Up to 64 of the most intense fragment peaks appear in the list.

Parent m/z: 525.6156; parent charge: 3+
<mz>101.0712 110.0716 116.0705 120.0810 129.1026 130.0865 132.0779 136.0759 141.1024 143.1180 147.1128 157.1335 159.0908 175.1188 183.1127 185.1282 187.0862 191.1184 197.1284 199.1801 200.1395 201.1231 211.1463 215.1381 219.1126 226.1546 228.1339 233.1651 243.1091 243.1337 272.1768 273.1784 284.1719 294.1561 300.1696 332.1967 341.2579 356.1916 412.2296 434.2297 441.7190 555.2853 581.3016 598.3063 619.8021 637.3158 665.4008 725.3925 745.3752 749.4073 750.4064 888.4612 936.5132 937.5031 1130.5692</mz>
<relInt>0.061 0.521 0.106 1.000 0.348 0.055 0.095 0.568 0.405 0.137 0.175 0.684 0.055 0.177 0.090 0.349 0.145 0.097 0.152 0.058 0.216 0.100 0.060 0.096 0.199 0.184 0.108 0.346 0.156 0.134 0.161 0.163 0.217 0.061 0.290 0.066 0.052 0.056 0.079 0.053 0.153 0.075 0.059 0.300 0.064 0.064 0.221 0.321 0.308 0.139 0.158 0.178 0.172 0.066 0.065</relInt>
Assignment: LAFINQYGE[Methyl]IQHK - probable
Molecular formula: C73H111N19O20 | Theoretical neutral mass: 1573.8253 Da | Precursor mass error: -0.2 ppm | Explained intensity: 52% | Neutral mass: 1573.825 Da
Peak identities: 101.0712 is imm. Q; 110.0716 is imm. H; 120.0810 is imm. F; 129.1026 is y1-H2O; 130.0865 is y1-NH3; 136.0759 is imm. Y; 147.1128 is y1; 157.1335 is a2; 185.1282 is b2; 191.1184 is int AF-CO; 200.1395 is int IN-CO; 219.1126 is int AF; 228.1339 is int IN; 243.1091 is int NQ; 284.1719 is y2; 332.1967 is b3; 356.1916 is int INQ; 412.2296 is y3; 725.3925 is y6; 888.4612 is y7

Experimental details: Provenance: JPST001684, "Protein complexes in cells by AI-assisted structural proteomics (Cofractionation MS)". The material is from Bacillus subtilis subsp. subtilis str. 168. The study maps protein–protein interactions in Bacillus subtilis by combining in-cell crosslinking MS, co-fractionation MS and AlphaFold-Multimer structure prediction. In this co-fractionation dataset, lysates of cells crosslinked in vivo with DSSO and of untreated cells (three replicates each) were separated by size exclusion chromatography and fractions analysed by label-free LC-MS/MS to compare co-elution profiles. The sample: strain: 168. The digesting enzyme was trypsin. MS/MS acquired on Q Exactive.